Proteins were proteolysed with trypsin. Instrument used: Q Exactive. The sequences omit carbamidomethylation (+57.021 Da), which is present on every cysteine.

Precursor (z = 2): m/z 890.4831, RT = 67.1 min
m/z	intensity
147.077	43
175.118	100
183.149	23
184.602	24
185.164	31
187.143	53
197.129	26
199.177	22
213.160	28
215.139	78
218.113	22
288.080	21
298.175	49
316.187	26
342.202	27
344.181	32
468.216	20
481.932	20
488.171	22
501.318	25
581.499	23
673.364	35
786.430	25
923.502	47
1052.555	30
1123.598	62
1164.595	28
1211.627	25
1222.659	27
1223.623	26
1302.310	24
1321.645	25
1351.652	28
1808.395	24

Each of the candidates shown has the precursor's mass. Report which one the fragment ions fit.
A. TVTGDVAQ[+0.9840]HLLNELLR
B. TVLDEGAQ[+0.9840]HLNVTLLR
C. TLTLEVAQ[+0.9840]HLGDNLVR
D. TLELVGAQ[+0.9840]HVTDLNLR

Answer: C (TLTLEVAQ[+0.9840]HLGDNLVR). The b and y ion matches total 1 for A, 1 for B, 9 for C and 3 for D.

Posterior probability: 99%
Assigned peaks: {"175.118": "y1", "501.318": "y4", "673.364": "y6", "923.502": "y8", "1052.555": "y9", "1123.598": "y10", "1222.659": "y11", "215.139": "b2", "316.187": "b3", "197.129": "b2-H2O", "298.175": "b3-H2O", "187.143": "a2", "185.164": "int. LV-CO", "213.160": "int. LV", "342.202": "int. LEV", "344.181": "int. TLE"}